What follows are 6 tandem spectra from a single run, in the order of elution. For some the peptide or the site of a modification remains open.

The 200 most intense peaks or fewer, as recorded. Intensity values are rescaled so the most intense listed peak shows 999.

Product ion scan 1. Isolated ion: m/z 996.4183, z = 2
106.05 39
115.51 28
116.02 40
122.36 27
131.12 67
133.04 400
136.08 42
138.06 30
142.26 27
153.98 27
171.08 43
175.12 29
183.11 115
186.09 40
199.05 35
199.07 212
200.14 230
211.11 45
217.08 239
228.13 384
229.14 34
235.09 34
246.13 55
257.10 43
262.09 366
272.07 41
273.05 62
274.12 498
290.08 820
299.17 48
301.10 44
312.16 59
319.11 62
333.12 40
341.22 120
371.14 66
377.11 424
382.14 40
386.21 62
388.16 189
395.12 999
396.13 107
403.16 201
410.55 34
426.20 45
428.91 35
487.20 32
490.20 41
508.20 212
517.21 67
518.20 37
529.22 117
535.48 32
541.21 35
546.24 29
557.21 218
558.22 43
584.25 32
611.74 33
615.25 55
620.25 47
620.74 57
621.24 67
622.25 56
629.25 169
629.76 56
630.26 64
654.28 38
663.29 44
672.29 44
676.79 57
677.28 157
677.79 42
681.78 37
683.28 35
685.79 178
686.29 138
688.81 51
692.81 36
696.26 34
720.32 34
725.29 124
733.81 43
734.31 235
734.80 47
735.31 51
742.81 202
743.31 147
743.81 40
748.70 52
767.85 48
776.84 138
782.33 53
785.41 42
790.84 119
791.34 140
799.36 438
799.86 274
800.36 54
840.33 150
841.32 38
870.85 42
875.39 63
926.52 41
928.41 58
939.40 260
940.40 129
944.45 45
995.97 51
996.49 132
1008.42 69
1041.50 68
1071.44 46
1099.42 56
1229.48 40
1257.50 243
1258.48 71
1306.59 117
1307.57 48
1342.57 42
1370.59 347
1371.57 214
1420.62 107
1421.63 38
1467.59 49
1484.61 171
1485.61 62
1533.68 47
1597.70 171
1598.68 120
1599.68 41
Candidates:
#1 GQM[+15.9949]SHPGEVC[+57.0215]SALNLC[+57.0215]ES, 0.98
Theoretical neutral mass: 1990.8183 Da
Source protein: Prosaposin (PSAP, A0ABI7YHN0)
Neutral mass: 1990.822 Da
Matched peaks: 106.05 is y1, 235.09 is y2, 395.12 is y3, 508.20 is y4, 186.09 is b2, 333.12 is b3, 557.21 is b5, 840.33 is b8, 939.40 is b9, 1099.42 is b10, 1257.50 is b12, 629.25 is b12^2+, 1370.59 is b13, 685.79 is b13^2+, 1484.61 is b14, 742.81 is b14^2+, 1597.70 is b15, 799.36 is b15^2+, 217.08 is y2-H2O, 377.11 is y3-H2O, 490.20 is y4-H2O, 875.39 is y8-H2O, 541.21 is b10-H2O^2+, 620.25 is b12-H2O^2+, 620.74 is b12-NH3^2+, 1306.59 is b13-CH4SO, 676.79 is b13-H2O^2+, 677.28 is b13-NH3^2+, 1420.62 is b14-CH4SO, 1467.59 is b14-NH3, 733.81 is b14-H2O^2+, 734.31 is b14-NH3^2+, 790.84 is b15-NH3^2+, 870.85 is b16-NH3^2+, 529.22 is a5, 200.14 is internal LN-CO, 228.13 is internal LN, 246.13 is internal LC[+57.0215]-CO, 262.09 is internal C[+57.0215]E-CO, 272.07 is internal C[+57.0215]E-H2O, 274.12 is internal LC[+57.0215], 290.08 is internal C[+57.0215]E, 299.17 is internal ALN, 301.10 is internal C[+57.0215]SA-H2O, 319.11 is internal C[+57.0215]SA, 341.22 is internal LNL, 386.21 is internal SALN, 388.16 is internal NLC[+57.0215], 403.16 is internal LC[+57.0215]E, 517.21 is internal NLC[+57.0215]E, 630.26 is internal PGEVC[+57.0215]S, 133.04 is immonium C(cam), 229.14 is internal LN iso1, 396.13 is y3 iso1, 621.24 is b12-NH3^2+ iso1, 686.29 is b13^2+ iso1, 743.31 is b14^2+ iso1, 743.81 is b14^2+ iso2, 791.34 is b15-NH3^2+ iso1, 799.86 is b15^2+ iso1, 800.36 is b15^2+ iso2, 841.32 is b8 iso1, 1421.63 is b14-CH4SO iso1, 1485.61 is b14 iso1

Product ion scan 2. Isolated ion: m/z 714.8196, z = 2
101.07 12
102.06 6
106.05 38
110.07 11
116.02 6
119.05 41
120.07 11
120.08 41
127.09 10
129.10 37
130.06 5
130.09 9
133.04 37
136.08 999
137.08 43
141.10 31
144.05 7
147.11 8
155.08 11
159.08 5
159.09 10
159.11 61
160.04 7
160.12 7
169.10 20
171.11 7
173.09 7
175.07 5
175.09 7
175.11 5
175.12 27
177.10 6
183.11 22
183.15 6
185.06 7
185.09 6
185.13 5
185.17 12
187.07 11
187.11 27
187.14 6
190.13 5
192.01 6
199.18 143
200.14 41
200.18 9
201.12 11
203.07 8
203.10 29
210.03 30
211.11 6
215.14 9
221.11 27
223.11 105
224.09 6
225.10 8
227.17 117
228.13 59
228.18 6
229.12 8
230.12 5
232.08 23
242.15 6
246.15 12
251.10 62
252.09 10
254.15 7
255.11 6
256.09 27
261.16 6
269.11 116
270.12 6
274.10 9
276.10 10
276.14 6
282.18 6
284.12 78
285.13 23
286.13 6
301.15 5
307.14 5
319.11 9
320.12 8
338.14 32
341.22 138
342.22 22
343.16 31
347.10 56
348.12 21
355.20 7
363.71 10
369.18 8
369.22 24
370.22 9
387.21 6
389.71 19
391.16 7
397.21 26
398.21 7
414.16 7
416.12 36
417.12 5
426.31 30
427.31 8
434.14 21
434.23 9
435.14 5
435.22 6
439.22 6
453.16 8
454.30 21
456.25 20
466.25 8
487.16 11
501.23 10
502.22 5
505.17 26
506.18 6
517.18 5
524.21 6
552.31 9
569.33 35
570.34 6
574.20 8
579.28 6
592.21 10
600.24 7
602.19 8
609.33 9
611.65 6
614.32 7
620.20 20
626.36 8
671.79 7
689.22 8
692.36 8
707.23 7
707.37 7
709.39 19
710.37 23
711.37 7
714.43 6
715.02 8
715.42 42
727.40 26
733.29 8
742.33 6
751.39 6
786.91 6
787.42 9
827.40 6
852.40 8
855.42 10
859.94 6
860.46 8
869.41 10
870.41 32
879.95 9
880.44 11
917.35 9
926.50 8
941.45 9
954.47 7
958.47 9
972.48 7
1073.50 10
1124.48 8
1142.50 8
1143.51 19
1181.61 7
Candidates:
#1 LLNLDGTC[+57.0215]ADSYS, 0.99
Theoretical neutral mass: 1427.6239 Da
Source protein: Retinol binding protein 4 (RBP4, M5AXY1)
Neutral mass: 1427.625 Da
Matched peaks: 106.05 is y1, 269.11 is y2, 227.17 is b2, 341.22 is b3, 454.30 is b4, 569.33 is b5, 626.36 is b6, 727.40 is b7, 958.47 is b9, 1073.50 is b10, 251.10 is y2-H2O, 338.14 is y3-H2O, 453.16 is y4-H2O, 552.31 is b5-NH3, 609.33 is b6-NH3, 709.39 is b7-H2O, 710.37 is b7-NH3, 869.41 is b8-H2O, 870.41 is b8-NH3, 941.45 is b9-NH3, 1143.51 is b11-NH3, 199.18 is a2, 426.31 is a4, 159.08 is internal GT, 175.07 is internal DS-CO, 185.06 is internal DS-H2O, 187.07 is internal AD, 200.14 is internal LN-CO, 201.12 is internal LD-CO, 203.07 is internal DS, 228.13 is internal LN, 229.12 is internal LD, 232.08 is internal C[+57.0215]A, 256.09 is internal DGT-H2O, 274.10 is internal DGT, 319.11 is internal GTC[+57.0215], 343.16 is internal NLD, 347.10 is internal C[+57.0215]AD, 434.14 is internal DGTC[+57.0215], 456.25 is internal LNLD, 133.04 is immonium C(cam), 136.08 is immonium Y, 137.08 is immonium Y iso1, 200.18 is a2 iso1, 228.18 is b2 iso1, 270.12 is y2 iso1, 342.22 is b3 iso1, 427.31 is a4 iso1, 435.14 is internal DGTC[+57.0215] iso1, 570.34 is b5 iso1, 711.37 is b7-NH3 iso1

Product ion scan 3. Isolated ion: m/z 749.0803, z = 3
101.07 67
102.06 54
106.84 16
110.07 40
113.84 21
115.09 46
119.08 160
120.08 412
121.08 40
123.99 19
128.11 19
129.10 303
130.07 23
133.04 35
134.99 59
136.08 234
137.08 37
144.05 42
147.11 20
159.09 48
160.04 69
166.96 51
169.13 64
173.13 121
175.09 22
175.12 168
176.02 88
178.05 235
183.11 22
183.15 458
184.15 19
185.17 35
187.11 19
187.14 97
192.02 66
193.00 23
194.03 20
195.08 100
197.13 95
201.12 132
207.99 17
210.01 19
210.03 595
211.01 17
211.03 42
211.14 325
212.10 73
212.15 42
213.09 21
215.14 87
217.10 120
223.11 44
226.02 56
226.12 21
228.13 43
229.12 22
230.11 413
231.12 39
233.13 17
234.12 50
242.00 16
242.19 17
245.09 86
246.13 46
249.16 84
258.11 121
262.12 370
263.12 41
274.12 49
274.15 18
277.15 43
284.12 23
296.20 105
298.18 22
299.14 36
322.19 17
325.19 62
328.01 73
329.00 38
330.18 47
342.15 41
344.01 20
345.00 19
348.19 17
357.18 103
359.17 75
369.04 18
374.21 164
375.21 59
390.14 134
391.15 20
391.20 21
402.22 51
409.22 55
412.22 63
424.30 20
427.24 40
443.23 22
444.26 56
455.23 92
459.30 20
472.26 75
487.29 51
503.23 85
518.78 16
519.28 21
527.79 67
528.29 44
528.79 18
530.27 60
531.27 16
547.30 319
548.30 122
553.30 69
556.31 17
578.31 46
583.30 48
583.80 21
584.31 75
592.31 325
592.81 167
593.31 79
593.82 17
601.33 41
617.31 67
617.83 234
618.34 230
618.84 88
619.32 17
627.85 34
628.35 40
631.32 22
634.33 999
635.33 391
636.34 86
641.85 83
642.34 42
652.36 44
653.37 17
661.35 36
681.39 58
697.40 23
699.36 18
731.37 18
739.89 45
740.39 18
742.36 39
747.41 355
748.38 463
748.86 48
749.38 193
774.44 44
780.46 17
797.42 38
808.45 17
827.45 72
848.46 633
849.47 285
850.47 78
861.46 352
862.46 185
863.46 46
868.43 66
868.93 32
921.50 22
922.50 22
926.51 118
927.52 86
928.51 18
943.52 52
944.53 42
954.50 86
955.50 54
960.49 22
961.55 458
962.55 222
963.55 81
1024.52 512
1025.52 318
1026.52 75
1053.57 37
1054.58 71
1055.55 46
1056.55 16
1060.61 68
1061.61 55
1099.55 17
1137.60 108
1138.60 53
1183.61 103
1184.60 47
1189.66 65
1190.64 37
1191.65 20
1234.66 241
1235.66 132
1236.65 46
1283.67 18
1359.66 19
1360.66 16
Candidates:
#1 TQC[+57.0215]LKPVVQEVLTISPFQR picked at isotope +2, 0.99
Theoretical neutral mass: 2242.2144 Da
Source protein: Complement component C6 (C6, A0ABI7YTL9)
Neutral mass: 2244.219 Da (M+2 peak)
Matched peaks: 175.12 is y1, 547.30 is y4, 274.15 is y4^2+, 634.33 is y5, 747.41 is y6, 374.21 is y6^2+, 848.46 is y7, 961.55 is y8, 1060.61 is y9, 1189.66 is y10, 230.11 is b2, 390.14 is b3, 503.23 is b4, 631.32 is b5, 827.45 is b7, 926.51 is b8, 1054.58 is b9, 527.79 is b9^2+, 1183.61 is b10, 592.31 is b10^2+, 641.85 is b11^2+, 530.27 is y4-NH3, 617.31 is y5-NH3, 212.10 is b2-H2O, 213.09 is b2-NH3, 518.78 is b9-H2O^2+, 519.28 is b9-NH3^2+, 583.30 is b10-H2O^2+, 169.13 is internal PV-CO, 173.13 is internal IS-CO, 183.11 is internal IS-H2O, 187.14 is internal LT-CO, 197.13 is internal PV, 201.12 is internal IS, 215.14 is internal LT, 228.13 is internal VQ, 229.12 is internal EV, 242.19 is internal LK, 246.13 is internal C[+57.0215]L-CO, 258.11 is internal QE, 274.12 is internal C[+57.0215]L, 296.20 is internal PVV, 298.18 is internal ISP, 357.18 is internal VQE, 402.22 is internal C[+57.0215]LK, 553.30 is internal PVVQE, 652.36 is internal PVVQEV, 101.07 is immonium Q, 102.06 is immonium E, 120.08 is immonium F, 133.04 is immonium C(cam), 121.08 is immonium F iso1, 231.12 is b2 iso1, 391.15 is b3 iso1, 548.30 is y4 iso1, 583.80 is b10-H2O^2+ iso1, 584.31 is b10-H2O^2+ iso2, 592.81 is b10^2+ iso1, 593.31 is b10^2+ iso2, 593.82 is b10^2+ iso3, 635.33 is y5 iso1, 636.34 is y5 iso2, 642.34 is b11^2+ iso1, 653.37 is internal PVVQEV iso1, 849.47 is y7 iso1, 850.47 is y7 iso2, 927.52 is b8 iso1, 962.55 is y8 iso1, 963.55 is y8 iso2, 1061.61 is y9 iso1

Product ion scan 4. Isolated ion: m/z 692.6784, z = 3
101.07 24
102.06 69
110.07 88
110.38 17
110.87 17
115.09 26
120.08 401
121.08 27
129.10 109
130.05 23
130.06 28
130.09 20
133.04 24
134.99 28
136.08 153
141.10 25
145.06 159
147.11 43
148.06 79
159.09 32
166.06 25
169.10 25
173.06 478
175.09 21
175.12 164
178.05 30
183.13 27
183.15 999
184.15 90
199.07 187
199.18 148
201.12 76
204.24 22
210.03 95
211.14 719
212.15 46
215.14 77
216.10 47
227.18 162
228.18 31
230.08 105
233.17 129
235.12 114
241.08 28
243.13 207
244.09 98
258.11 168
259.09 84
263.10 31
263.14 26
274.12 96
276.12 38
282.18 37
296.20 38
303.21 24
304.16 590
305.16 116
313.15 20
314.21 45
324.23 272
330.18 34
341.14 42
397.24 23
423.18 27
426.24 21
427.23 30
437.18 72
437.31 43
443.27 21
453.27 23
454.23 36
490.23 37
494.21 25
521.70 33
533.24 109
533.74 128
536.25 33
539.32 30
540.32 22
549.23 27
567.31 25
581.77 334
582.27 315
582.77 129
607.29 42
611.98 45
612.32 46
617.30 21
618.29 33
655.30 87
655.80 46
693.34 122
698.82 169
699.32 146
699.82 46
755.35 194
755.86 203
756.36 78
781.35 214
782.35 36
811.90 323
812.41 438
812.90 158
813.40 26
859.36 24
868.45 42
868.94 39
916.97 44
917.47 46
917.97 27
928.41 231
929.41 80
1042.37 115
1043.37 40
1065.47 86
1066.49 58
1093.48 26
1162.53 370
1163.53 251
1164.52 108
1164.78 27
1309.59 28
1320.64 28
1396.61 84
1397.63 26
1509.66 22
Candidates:
#1 N[+0.9840]GAPIILSFPHFYQADER, 0.95
Theoretical neutral mass: 2075.0112 Da
Source protein: Scavenger receptor class B member 2 (SCARB2, A0ABI7YPN9)
Neutral mass: 2075.013 Da
Matched peaks: 175.12 is y1, 304.16 is y2, 490.23 is y4, 618.29 is y5, 781.35 is y6, 928.41 is y7, 1065.47 is y8, 533.24 is y8^2+, 1162.53 is y9, 581.77 is y9^2+, 1309.59 is y10, 655.30 is y10^2+, 1396.61 is y11, 698.82 is y11^2+, 755.35 is y12^2+, 811.90 is y13^2+, 868.45 is y14^2+, 916.97 is y15^2+, 173.06 is b2, 244.09 is b3, 341.14 is b4, 454.23 is b5, 567.31 is b6, 145.06 is a2, 216.10 is a3, 313.15 is a4, 426.24 is a5, 539.32 is a6, 141.10 is internal AP-CO, 169.10 is internal AP, 183.15 is internal PI-CO, 199.18 is internal II-CO, 201.12 is internal LS, 211.14 is internal PI, 227.18 is internal II, 235.12 is internal PH, 282.18 is internal API, 296.20 is internal ILS-H2O, 314.21 is internal ILS, 324.23 is internal PII, 437.31 is internal PIIL, 101.07 is immonium Q, 102.06 is immonium E, 110.07 is immonium H, 120.08 is immonium F, 136.08 is immonium Y, 121.08 is immonium F iso1, 184.15 is internal PI-CO iso1, 212.15 is internal PI iso1, 305.16 is y2 iso1, 533.74 is y8^2+ iso1, 540.32 is a6 iso1, 582.27 is y9^2+ iso1, 582.77 is y9^2+ iso2, 655.80 is y10^2+ iso1, 699.32 is y11^2+ iso1, 699.82 is y11^2+ iso2, 782.35 is y6 iso1, 812.41 is y13^2+ iso1, 917.47 is y15^2+ iso1, 929.41 is y7 iso1, 1163.53 is y9 iso1

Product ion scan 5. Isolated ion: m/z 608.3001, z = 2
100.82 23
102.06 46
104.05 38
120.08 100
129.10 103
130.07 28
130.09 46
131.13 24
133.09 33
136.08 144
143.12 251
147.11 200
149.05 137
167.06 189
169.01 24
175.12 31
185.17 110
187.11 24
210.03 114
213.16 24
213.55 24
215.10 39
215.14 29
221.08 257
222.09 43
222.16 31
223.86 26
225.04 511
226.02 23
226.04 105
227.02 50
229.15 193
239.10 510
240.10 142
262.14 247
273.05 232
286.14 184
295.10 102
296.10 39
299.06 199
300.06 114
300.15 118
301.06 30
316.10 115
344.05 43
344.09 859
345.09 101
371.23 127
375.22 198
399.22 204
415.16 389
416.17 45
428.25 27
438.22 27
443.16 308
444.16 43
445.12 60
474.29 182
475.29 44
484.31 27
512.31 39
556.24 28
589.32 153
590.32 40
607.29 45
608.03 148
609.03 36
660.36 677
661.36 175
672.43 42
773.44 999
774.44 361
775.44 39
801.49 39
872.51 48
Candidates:
#1 C[+39.9949]EAVIADVLDK, 0.75
#2 another sequence or form, 0.25
Neutral mass: 1214.586 Da
Matched peaks: 147.11 is y1, 262.14 is y2, 375.22 is y3, 474.29 is y4, 589.32 is y5, 660.36 is y6, 773.44 is y7, 872.51 is y8, 273.05 is b2, 344.09 is b3, 443.16 is b4, 556.24 is b5, 129.10 is y1-H2O, 130.09 is y1-NH3, 316.10 is a3, 415.16 is a4, 185.17 is internal VI-CO, 187.11 is internal DV-CO, 213.16 is internal VI, 215.10 is internal DV, 286.14 is internal ADV, 300.15 is internal EAV, 399.22 is internal VIAD, 102.06 is immonium E, 345.09 is b3 iso1, 416.17 is a4 iso1, 444.16 is b4 iso1, 475.29 is y4 iso1, 590.32 is y5 iso1, 661.36 is y6 iso1, 774.44 is y7 iso1, 775.44 is y7 iso2

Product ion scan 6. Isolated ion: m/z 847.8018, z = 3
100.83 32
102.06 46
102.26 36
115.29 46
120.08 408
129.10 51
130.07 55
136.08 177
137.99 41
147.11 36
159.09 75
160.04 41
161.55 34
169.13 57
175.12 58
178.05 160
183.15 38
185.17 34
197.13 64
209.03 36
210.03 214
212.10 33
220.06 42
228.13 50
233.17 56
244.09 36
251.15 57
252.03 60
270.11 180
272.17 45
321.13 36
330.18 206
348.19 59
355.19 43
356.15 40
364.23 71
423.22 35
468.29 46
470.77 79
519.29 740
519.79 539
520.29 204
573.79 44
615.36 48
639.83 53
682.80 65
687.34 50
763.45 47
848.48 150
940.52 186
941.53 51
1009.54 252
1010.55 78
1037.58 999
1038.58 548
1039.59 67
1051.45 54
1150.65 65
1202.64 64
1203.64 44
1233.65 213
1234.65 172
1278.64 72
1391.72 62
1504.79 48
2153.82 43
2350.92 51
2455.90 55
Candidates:
#1 LHLLGFDVNPN[+0.9840]GLLPPVEFPVPR, 0.95
Theoretical neutral mass: 2540.3791 Da
Source protein: Fatty acid synthase (FASN, A0ABI7YDG3)
Neutral mass: 2540.384 Da
Matched peaks: 175.12 is y1, 272.17 is y2, 468.29 is y4, 615.36 is y5, 940.52 is y8, 470.77 is y8^2+, 1037.58 is y9, 519.29 is y9^2+, 1150.65 is y10, 251.15 is b2, 364.23 is b3, 1009.54 is b9, 1278.64 is b12, 639.83 is b12^2+, 1391.72 is b13, 1504.79 is b14, 169.13 is internal PV-CO, 197.13 is internal PV, 212.10 is internal NP, 270.11 is internal PN[+0.9840]G, 102.06 is immonium E, 120.08 is immonium F, 519.79 is y9^2+ iso1, 520.29 is y9^2+ iso2, 941.53 is y8 iso1, 1010.55 is b9 iso1, 1038.58 is y9 iso1, 1039.59 is y9 iso2

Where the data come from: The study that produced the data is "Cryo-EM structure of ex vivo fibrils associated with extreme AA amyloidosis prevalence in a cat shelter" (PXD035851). The sample analysed here came from Felis catus. enzyme=trypsin. These are HCD spectra acquired on Q Exactive.